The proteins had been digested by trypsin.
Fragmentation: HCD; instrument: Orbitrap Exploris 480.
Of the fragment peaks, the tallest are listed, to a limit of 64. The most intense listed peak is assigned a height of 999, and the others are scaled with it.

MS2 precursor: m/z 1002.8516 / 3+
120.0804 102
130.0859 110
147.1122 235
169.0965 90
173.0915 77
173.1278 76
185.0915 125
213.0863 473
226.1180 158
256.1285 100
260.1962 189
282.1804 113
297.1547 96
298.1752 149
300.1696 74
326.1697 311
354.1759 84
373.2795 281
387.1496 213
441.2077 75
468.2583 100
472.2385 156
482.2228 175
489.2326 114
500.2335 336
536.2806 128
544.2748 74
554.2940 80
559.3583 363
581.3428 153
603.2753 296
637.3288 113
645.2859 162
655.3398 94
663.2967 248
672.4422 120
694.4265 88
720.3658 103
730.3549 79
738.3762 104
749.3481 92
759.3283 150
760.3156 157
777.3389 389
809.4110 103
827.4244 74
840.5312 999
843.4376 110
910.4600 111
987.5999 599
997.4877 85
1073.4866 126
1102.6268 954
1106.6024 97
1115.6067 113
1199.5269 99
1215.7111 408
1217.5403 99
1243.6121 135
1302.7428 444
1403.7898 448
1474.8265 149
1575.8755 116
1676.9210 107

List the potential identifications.
SSPDIYNPQAGSITTATSLDFPALWLLK (prob. 0.99)

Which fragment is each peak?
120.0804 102 F immonium
130.0859 110 y1-NH3
147.1122 235 y1
169.0965 90 int. PA
173.0915 77 int. TA
173.1278 76 unassigned
185.0915 125 int. SP
213.0863 473 int. PD
226.1180 158 int. PQ
256.1285 100 unassigned
260.1962 189 y2
282.1804 113 int. PAL
297.1547 96 int. PQA
298.1752 149 unassigned
300.1696 74 int. LW
326.1697 311 int. PDI
354.1759 84 int. PQAG
373.2795 281 y3
387.1496 213 b4
441.2077 75 int. PQAGS
468.2583 100 int. PALW
472.2385 156 a5
482.2228 175 b5-H2O
489.2326 114 int. PDIY
500.2335 336 b5
536.2806 128 unassigned
544.2748 74 unassigned
554.2940 80 int. PQAGSI
559.3583 363 y4
581.3428 153 int. PALWL
603.2753 296 int. PDIYN
637.3288 113 unassigned
645.2859 162 b6-H2O
655.3398 94 unassigned
663.2967 248 b6
672.4422 120 y5
694.4265 88 int. PALWLL
720.3658 103 unassigned
730.3549 79 unassigned
738.3762 104 unassigned
749.3481 92 a7
759.3283 150 b7-H2O
760.3156 157 b7-NH3
777.3389 389 b7
809.4110 103 unassigned
827.4244 74 unassigned
840.5312 999 y7
843.4376 110 unassigned
910.4600 111 unassigned
987.5999 599 y8
997.4877 85 unassigned
1073.4866 126 b10
1102.6268 954 y9
1106.6024 97 y21-H2O^2
1115.6067 113 y21^2
1199.5269 99 b12-H2O
1215.7111 408 y10
1217.5403 99 b12
1243.6121 135 unassigned
1302.7428 444 y11
1403.7898 448 y12
1474.8265 149 y13
1575.8755 116 y14
1676.9210 107 y15

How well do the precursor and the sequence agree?
The error is -1.9 ppm, given a calculated m/z of 1002.8535.

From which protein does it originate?
Glycinin G2 (GY2, P04405, Glycine max), residues 319 to 346.

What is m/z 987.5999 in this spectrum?
Peak at m/z 987.5999, assigned y8: the last 8 residues (FPALWLLK), charge 1+.